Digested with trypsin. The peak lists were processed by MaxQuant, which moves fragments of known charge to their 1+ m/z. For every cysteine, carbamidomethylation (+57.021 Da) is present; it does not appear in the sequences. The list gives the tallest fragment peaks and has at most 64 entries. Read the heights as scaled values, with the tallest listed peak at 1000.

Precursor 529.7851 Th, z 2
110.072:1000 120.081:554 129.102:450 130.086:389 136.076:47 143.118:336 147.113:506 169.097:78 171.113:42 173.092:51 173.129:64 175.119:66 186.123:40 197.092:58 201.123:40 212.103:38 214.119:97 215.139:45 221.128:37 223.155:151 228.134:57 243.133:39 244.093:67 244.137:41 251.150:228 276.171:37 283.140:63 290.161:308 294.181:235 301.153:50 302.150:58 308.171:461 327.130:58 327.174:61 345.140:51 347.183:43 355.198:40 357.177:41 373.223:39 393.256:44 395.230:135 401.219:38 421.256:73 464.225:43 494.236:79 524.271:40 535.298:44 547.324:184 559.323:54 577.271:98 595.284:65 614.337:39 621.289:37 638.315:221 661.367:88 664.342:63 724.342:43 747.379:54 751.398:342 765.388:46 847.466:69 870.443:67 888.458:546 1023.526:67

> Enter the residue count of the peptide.
The peptide has 9 residues.

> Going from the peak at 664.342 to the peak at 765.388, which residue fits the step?
Observed 101.046, residue mass 101.048, matched to threonine (T).

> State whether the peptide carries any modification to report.
No reportable modification.

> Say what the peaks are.
* 147.113 = y1
* 294.181 = y2
* 395.230 = y3
* 524.271 = y4
* 638.315 = y5
* 751.398 = y6
* 888.458 = y7
* 171.113 = b2
* 308.171 = b3
* 421.256 = b4
* 535.298 = b5
* 664.342 = b6
* 765.388 = b7
* 129.102 = y1-H2O
* 130.086 = y1-NH3
* 276.171 = y2-H2O
* 621.289 = y5-NH3
* 870.443 = y7-H2O
* 290.161 = b3-H2O
* 747.379 = b7-H2O
* 143.118 = a2
* 223.155 = internal-LH-CO
* 228.134 = internal-LN
* 244.093 = internal-NE
* 251.150 = internal-LH
* 327.130 = internal-NET-H2O
* 345.140 = internal-NET
* 357.177 = internal-LNE
* 494.236 = internal-HLNE
* 110.072 = immonium H
* 120.081 = immonium F

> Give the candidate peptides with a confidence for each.
GLHLNETFK [99%]

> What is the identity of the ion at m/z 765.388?
For m/z 765.388, the assignment is b7: the first 7 residues (GLHLNET), charge 1+.

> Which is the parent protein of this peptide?
Maternal protein tudor isoform X1 (LOC118272723, A0A9R0D980, Spodoptera frugiperda), residues 455 to 463 (shared; other genes: 1).